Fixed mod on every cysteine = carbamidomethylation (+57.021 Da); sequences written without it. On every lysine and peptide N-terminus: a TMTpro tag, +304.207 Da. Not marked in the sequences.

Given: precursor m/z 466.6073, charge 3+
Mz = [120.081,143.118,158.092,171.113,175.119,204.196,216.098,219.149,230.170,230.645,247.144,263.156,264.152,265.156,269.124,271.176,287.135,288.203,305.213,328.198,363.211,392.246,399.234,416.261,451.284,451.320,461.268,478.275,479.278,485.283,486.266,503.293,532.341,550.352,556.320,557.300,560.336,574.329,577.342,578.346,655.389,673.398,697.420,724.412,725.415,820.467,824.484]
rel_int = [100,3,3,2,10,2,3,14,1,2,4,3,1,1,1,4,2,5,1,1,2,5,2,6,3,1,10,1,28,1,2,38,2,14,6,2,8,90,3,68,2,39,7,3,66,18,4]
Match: SSVFVASQLR
Confidence in the match: confident, 99%
Modified residues: only the fixed ones; Chemical formula: C56[13C]7H105N15[15N]2O18; Error: +0.1 ppm; Backbone bonds with an ion: 9 of 9; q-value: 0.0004; Observed mass: 1396.800 Da
Labelled peaks: Imm-F = 120.08, y5 = 574.33, b3 = 578.35, b4 = 725.42, y6 = 673.40, y4 = 503.29, b2 = 479.28, y7 = 820.47, a3 = 550.35, int VF-CO = 219.15, y1 = 175.12, b2-H2O = 461.27, b3-H2O = 560.34, a4 = 697.42, y3 = 416.26, y5-H2O = 556.32, b1 = 392.25, y2 = 288.20, b5 = 824.48, y2-NH3 = 271.18, int VF = 247.14, int VA-CO = 143.12, int SQ = 216.10, y1-NH3 = 158.09, a2 = 451.28, y6-H2O = 655.39, int VA = 171.11, y3-NH3 = 399.23, int ASQ = 287.14, y5-NH3 = 557.30, y4-NH3 = 486.27, int ASQ-H2O = 269.12, y6-H2O²⁺ = 328.20, y4-H2O = 485.28, tag ion = 305.21

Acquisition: In terms of species, the sample is from Mus musculus. Experimental condition: extract: streptavidin-enriched biotinylated proteins; fraction: fraction 11. Peptides were produced with trypsin as the protease. Peptide fragmentation: HCD.